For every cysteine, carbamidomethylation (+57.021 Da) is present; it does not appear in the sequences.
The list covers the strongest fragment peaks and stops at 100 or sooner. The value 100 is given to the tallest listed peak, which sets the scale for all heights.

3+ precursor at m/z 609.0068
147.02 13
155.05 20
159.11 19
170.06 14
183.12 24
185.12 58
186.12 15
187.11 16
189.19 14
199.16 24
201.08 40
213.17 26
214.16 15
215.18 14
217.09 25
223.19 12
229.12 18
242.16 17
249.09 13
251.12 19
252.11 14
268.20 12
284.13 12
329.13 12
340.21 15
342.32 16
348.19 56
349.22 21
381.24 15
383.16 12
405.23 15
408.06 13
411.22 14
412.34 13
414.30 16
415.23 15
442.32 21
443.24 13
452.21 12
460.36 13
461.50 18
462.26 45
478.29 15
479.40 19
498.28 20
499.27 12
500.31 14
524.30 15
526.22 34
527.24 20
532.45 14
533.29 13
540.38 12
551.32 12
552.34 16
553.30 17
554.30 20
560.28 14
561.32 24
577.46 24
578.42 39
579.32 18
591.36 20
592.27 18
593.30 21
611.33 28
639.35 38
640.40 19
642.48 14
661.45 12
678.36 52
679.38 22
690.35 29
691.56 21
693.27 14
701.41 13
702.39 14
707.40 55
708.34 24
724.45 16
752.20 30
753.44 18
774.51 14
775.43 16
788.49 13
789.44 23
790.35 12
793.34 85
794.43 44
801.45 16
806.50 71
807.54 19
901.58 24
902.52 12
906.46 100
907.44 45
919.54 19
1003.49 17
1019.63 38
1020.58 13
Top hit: DLK[Label:13C(6)15N(2)]LDNVLLDSEGHIK[Label:13C(6)15N(2)]
Reliability: confident, 99%
Formula: C67[13C]12H133N17[15N]4O27; Calculated mass: 1823.9964 Da; Backbone bonds with an ion: 14 of 15; Organism: Homo sapiens; Precursor neutral mass: 1823.999 Da
Annotation: 155.05 = y1; 268.20 = y2; 405.23 = y3; 462.26 = y4; 591.36 = y5; 678.36 = y6; 793.34 = y7; 906.46 = y8; 1019.63 = y9; 229.12 = b2; 183.12 = b3++; 478.29 = b4; 593.30 = b5; 707.40 = b6; 806.50 = b7; 919.54 = b8; 348.19 = b3-NH3; 690.35 = b6-NH3; 789.44 = b7-NH3; 201.08 = a2; 460.36 = b8++ or b4-H2O; 679.38 = y6 M+1; 708.34 = b6 M+1; 790.35 = b7-NH3 M+1; 794.43 = y7 M+1; 807.54 = b7 M+1; 907.44 = y8 M+1; 1020.58 = y9 M+1

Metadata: Origin (species): Homo sapiens. Instrument for these spectra: Orbitrap Fusion. Expect fragment mass errors of up to 0.5 m/z.